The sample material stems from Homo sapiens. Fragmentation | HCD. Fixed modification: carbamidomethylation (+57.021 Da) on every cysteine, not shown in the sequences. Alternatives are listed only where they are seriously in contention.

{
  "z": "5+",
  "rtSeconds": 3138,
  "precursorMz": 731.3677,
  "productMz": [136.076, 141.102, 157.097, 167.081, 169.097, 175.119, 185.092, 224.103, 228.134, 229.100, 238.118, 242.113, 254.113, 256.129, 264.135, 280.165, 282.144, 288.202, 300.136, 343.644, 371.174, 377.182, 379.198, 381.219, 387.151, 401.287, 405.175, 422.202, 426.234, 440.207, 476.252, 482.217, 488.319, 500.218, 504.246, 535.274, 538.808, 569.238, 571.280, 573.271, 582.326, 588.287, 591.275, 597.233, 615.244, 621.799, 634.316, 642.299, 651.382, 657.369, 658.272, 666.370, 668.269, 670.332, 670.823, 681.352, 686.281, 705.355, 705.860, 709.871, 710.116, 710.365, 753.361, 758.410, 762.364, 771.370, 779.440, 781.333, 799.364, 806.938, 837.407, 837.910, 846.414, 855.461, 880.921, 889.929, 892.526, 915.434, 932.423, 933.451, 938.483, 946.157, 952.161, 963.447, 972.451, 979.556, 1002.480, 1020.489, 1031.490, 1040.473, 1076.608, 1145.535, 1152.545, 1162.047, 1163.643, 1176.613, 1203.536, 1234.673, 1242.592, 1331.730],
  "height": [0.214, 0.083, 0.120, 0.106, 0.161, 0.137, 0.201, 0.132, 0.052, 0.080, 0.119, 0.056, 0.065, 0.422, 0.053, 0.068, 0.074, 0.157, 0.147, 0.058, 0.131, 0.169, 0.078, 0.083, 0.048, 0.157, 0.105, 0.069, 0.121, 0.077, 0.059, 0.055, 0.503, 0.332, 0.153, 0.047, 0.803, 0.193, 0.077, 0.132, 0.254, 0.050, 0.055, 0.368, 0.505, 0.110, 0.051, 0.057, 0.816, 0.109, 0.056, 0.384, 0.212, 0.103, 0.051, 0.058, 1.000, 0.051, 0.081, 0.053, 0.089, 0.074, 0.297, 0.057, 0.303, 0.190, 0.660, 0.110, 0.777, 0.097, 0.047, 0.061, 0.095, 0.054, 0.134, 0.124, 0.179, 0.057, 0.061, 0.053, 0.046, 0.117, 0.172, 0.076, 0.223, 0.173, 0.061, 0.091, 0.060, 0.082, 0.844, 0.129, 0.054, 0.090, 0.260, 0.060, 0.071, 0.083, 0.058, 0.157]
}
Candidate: PMAAEDALPSGYVSFGHVGGPPPSPASPSIQYSILR (almost certain)
Monoisotopic mass: 3651.8032 Da
Bonds covered: 25 of 35
Source protein: Reticulon-1 (RTN1, Q16799)
Organism: Homo sapiens
Neutral mass: 3651.802 Da
Residues the ladder does not order: P1-M2, P9-G11, V13-V18, P23-S24
Peak labels:
- Imm-Y, 136.076
- internal PA-CO, 141.102
- internal VG, 157.097
- internal PS-H2O, 167.081
- internal PA, 169.097
- y1+, 175.119
- internal PS, 185.092
- internal PSG-H2O, 224.103
- b2+, 229.100
- internal SPA-H2O, 238.118
- internal PSG, 242.113
- internal SPA, 256.129
- internal PPS-H2O, 264.135
- internal PPS, 282.144
- y2+, 288.202
- b3+, 300.136
- b4+, 371.174
- internal PPPS, 379.198
- y6-H2O++, 381.219
- internal AAED, 387.151
- y3+, 401.287
- internal PSGY, 405.175
- internal PSIQ, 426.234
- internal PPPSP, 476.252
- y4+, 488.319
- b5+, 500.218
- internal PSGYV, 504.246
- y9++, 538.808
- y10++, 582.326
- internal PSGYVS, 591.275
- b6-H2O+, 597.233
- b6+, 615.244
- y5+, 651.382
- y12-H2O++, 657.369
- y12++, 666.370
- b7-H2O+, 668.269
- b7+, 686.281
- y14++, 758.410
- a8+, 771.370
- y6+, 779.440
- b8+, 799.364
- y15++, 806.938
- y16++, 855.461
- y7+, 892.526
- b18++, 915.434
- y28+++, 952.161
- b20-H2O++, 963.447
- b20++, 972.451
- y8+, 979.556
- b11+, 1040.473
- y9+, 1076.608
- b24-H2O++, 1152.545
- y10+, 1163.643
- b12+, 1203.536
- y11+, 1234.673
- y12+, 1331.730